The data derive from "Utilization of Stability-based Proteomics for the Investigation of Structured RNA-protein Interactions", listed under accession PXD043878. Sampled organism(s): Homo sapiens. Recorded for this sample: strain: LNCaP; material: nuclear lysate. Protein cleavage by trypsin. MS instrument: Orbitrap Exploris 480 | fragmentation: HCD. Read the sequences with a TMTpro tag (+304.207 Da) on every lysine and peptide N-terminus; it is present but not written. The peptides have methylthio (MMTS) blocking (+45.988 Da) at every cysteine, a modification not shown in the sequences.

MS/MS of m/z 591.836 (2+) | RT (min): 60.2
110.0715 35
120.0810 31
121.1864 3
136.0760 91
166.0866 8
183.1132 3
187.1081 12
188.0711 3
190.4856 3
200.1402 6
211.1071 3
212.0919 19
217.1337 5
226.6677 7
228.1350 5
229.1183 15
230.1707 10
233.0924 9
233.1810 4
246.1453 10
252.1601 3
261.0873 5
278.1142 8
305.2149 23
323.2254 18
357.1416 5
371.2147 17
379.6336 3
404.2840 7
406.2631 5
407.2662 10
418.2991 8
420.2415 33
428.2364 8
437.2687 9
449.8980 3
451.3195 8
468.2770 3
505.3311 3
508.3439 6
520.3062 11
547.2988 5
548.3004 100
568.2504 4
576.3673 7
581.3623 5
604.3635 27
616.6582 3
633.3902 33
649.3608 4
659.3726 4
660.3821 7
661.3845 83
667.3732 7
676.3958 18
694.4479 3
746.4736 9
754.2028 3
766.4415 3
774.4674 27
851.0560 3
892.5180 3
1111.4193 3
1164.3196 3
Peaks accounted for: 246.1453 = y2, 420.2415 = b1, 548.3004 = b2, 661.3845 = b3, 774.4674 = b4, 228.1350 = y2-H2O, 229.1183 = y2-NH3, 520.3062 = a2, 633.3902 = a3, 746.4736 = a4, 278.1142 = int(YN), 136.0760 = immonium Y, 305.2149 = cleaved tag
Suggested sequence: DQLIYNL
Certainty: 0.90
Mods: only the fixed ones | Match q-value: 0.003 | Protein match: L-lactate dehydrogenase A chain (LDHA, P00338) | Residues: 6-12 | Specificity: one end was not made by the enzyme | Order not fixed by the main ion series: N6-L7